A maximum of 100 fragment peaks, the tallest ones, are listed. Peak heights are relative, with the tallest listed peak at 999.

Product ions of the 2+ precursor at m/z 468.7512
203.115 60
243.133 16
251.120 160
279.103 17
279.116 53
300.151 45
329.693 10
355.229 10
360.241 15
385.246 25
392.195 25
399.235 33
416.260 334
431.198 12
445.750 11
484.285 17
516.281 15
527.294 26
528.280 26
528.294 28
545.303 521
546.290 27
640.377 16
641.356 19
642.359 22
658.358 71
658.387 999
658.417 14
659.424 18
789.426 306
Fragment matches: {"y4": 416.26, "y5 +E": 545.30, "y6 +L": 658.39, "y6++": 329.69, "y7 +M": 789.43, "b2 +FM": 279.12, "b3 +L": 392.20, "y4-NH3": 399.24, "y5-H2O": 527.29, "y5-NH3": 528.28, "y6-H2O": 640.38, "y6-NH3": 641.36, "a2": 251.12, "internal LE": 243.13, "internal MLEG": 431.20}
Peptide: FMLEGLAR
Assignment confidence: very high, 99%
PTMs: none
Chemical formula: C42H69N11O11S
Calculated monoisotopic mass: 935.4899 Da
Share of listed intensity explained: 87%
Bond coverage: 4 of 7
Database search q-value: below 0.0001
Protein: AcrR-family transcriptional regulator (CCNA_03453, A0A0H3CD48)
Protein positions: 165-172
Observed mass: 935.488 Da
Residues the ladder does not order: G5-R8

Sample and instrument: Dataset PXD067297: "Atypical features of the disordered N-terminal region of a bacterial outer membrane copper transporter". Sample origin: Caulobacter vibrioides NA1000. Recorded for this sample: strain: NA1000; medium: PYE. The digesting enzyme was trypsin. MS used: timsTOF Pro.